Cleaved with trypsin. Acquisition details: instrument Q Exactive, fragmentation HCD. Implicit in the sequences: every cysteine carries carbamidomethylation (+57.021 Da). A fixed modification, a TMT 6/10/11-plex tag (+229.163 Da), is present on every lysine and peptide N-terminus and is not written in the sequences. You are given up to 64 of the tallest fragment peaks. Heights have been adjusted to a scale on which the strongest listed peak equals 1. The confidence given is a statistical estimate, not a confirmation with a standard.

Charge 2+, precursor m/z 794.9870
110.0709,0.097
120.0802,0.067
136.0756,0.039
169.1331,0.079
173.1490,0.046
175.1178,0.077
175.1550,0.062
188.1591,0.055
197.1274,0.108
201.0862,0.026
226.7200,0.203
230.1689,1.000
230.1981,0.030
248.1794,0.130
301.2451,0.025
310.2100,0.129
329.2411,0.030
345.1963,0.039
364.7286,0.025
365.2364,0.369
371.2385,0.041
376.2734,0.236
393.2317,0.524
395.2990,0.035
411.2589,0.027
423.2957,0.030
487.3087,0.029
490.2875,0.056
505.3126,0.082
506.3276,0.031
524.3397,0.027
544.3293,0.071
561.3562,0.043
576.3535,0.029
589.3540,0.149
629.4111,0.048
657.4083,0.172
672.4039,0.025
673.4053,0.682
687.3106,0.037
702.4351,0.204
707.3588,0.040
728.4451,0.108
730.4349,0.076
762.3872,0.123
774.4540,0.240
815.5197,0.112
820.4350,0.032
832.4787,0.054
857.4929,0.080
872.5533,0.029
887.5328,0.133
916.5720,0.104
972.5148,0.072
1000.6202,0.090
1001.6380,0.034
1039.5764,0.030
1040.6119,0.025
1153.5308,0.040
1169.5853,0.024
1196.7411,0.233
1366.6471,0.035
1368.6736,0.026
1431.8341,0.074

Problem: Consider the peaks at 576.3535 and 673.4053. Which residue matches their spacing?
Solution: The spacing comes out at 97.0518. That corresponds to proline (P), residue mass 97.0528.

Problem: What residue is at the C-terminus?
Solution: Lysine (K).

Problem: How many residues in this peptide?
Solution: Residues: 10.

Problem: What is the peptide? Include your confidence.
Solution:
* YPVLLTPAEK [high, 99%]

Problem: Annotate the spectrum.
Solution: 136.0756 Imm-Y, 169.1331 PV-28 internal, 197.1274 PV internal, 201.0862 AE internal, 230.1689 tag ion, 310.2100 PVL internal, 365.2364 a1, 376.2734 y1, 393.2317 b1, 423.2957 PVLL internal, 487.3087 y2-18, 490.2875 b2, 505.3126 y2, 524.3397 PVLLT internal, 561.3562 a3, 576.3535 y3, 589.3540 b3, 673.4053 y4, 702.4351 b4, 774.4540 y5, 815.5197 b5, 887.5328 y6, 916.5720 b6, 1000.6202 y7, 1001.6380 y7 isotope, 1196.7411 y9